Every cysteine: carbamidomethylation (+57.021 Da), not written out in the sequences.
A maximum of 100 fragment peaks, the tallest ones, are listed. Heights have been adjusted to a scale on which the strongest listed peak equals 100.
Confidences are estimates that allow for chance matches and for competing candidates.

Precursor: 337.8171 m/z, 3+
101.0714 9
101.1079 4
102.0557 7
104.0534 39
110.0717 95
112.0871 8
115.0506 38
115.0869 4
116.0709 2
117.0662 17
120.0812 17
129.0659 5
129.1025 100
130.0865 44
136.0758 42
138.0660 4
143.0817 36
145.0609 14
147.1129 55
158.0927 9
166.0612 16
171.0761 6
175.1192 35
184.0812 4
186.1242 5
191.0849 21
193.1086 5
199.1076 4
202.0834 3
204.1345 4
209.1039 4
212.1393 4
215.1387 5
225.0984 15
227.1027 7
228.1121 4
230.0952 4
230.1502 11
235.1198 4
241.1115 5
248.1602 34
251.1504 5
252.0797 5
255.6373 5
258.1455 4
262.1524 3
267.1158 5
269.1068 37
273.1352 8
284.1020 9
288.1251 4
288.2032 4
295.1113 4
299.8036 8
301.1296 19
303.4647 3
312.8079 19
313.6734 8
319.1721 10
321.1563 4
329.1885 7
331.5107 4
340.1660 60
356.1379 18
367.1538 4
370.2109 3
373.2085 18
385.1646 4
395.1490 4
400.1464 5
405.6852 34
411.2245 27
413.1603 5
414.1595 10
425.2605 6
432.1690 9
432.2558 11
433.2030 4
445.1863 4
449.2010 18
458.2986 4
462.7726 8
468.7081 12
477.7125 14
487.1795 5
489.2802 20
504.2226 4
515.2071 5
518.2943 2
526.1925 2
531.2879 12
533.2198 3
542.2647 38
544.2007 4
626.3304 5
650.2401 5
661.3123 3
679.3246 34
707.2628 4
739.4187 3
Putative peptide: GGSMHMYTK
How sure: confident
Mods: none; Molecular formula: C42H66N12O13S2; Intensity explained: 62%; Backbone bonds with an ion: 8 of 8; Protein's organism: Homo sapiens; Precursor neutral mass: 1010.429 Da
Peaks accounted for: 101.11 (imm K) | 104.05 (imm M) | 110.07 (imm H) | 115.05 (b2) | 116.07 (y2-NH3^2) | 117.07 (GS-CO internal) | 129.10 (y1-H2O) | 130.09 (y1-NH3) | 136.08 (imm Y) | 145.06 (GS internal) | 147.11 (y1) | 202.08 (b3) | 230.15 (y2-H2O) | 241.11 (MH-CO internal) | 248.16 (y2) | 267.12 (MY-CO internal) | 269.11 (MH internal) | 295.11 (MY internal) | 299.80 (y7^3) | 340.17 (y5^2) | 356.14 (SMH internal) | 400.15 (MHM internal) | 405.69 (y6^2) | 411.22 (y3) | 413.16 (GSMH internal) | 432.17 (HMY internal) | 449.20 (y7^2) | 468.71 (y8-H2O^2) | 477.71 (y8^2) | 487.18 (SMHM internal) | 533.22 (HMYT internal) | 542.26 (y4) | 661.31 (y5-H2O) | 679.32 (y5)

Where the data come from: Organism of origin: Homo sapiens. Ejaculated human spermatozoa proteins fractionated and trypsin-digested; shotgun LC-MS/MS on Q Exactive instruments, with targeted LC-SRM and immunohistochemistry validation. Conditions of this sample: material: ejaculated spermatozoa. Digestion of the proteins employed trypsin. Peptides were fragmented with HCD.